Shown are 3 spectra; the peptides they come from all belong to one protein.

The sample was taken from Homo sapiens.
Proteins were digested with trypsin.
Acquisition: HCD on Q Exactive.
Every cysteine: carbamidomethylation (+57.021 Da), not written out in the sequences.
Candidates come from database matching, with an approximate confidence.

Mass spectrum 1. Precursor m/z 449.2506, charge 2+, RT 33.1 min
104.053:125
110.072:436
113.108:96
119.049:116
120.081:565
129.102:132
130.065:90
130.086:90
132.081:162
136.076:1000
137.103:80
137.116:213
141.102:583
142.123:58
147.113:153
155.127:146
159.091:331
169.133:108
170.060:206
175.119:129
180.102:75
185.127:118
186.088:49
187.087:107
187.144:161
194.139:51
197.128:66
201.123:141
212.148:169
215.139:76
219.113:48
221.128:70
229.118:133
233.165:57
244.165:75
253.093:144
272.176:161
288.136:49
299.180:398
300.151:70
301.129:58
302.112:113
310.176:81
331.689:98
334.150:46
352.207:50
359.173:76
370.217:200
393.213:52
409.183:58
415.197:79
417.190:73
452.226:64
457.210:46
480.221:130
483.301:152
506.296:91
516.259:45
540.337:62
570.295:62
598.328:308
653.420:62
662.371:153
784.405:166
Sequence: IWDLASGK[Label:13C(6)15N(2)]
Probability: 0.99
Lower-ranked matches: -
Peak labels: {"155.127": "y1", "212.148": "y2", "299.180": "y3", "370.217": "y4", "483.301": "y5", "598.328": "y6", "784.405": "y7", "415.197": "b3", "137.116": "y1-H2O", "194.139": "y2-H2O", "352.207": "y4-H2O", "272.176": "a2", "159.091": "imm W"}

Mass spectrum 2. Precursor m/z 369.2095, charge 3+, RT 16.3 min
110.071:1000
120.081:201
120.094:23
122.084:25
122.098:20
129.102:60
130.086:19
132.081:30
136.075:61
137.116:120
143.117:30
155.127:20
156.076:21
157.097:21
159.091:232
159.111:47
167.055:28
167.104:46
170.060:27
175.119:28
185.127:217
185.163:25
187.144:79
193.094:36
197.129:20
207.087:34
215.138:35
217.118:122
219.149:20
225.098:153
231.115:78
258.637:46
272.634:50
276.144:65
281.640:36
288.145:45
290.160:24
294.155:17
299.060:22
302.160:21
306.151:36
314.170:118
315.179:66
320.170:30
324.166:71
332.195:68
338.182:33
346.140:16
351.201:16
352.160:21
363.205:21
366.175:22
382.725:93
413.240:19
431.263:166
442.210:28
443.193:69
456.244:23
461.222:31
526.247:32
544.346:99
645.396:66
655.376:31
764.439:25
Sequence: HSVHTLVFR[Label:13C(6)15N(4)]
Probability: 0.99
Lower-ranked matches: -
Peak labels: {"185.127": "y1", "332.195": "y2", "431.263": "y3", "544.346": "y4", "645.396": "y5", "225.098": "b2", "324.166": "b3", "461.222": "b4", "231.115": "b4++", "281.640": "b5++", "338.182": "b6++", "764.439": "y6-H2O", "382.725": "y6-H2O++", "207.087": "b2-H2O", "272.634": "b5-H2O++", "363.205": "parent-H2O+++", "187.144": "TL-CO internal", "197.129": "TL-H2O internal", "215.138": "TL internal", "110.071": "imm H", "120.081": "imm F"}

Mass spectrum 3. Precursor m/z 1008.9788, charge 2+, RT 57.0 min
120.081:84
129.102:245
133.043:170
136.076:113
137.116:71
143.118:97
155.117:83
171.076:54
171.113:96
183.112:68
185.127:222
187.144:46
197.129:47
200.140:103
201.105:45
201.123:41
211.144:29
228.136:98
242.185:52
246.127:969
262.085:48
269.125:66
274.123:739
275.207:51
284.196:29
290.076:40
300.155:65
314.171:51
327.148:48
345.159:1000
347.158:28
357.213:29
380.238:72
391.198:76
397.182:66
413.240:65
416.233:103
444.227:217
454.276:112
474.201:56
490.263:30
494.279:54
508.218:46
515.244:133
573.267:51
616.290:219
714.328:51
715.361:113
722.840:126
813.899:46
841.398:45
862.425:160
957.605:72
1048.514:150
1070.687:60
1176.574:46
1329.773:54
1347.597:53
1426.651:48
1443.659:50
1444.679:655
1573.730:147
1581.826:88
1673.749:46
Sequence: CIAVEPGNQWFVTGSADR[Label:13C(6)15N(4)]
Probability: 0.99
Lower-ranked matches: -
Peak labels: {"185.127": "y1", "300.155": "y2", "515.244": "y5", "616.290": "y6", "715.361": "y7", "862.425": "y8", "1048.514": "y9", "1176.574": "y10", "1444.679": "y13", "722.840": "y13++", "1573.730": "y14", "274.123": "b2", "345.159": "b3", "444.227": "b4", "573.267": "b5", "841.398": "b8", "1426.651": "y13-H2O", "714.328": "y13-NH3++", "327.148": "b3-H2O", "133.043": "a1", "246.127": "a2", "416.233": "a4", "143.118": "AV-CO internal", "171.113": "AV internal", "183.112": "VT-H2O internal", "201.123": "VT internal", "269.125": "PGN internal", "284.196": "IAV internal", "397.182": "PGNQ internal", "413.240": "IAVE internal", "120.081": "imm F"}

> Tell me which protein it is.
Pleiotropic regulator 1 (PLRG1, O43660).

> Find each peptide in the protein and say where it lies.
HSVHTLVFR (8-16), CIAVEPGNQWFVTGSADR (209-226), IWDLASGK (230-237).

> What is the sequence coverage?
7% of the protein: 35 of 514 residues.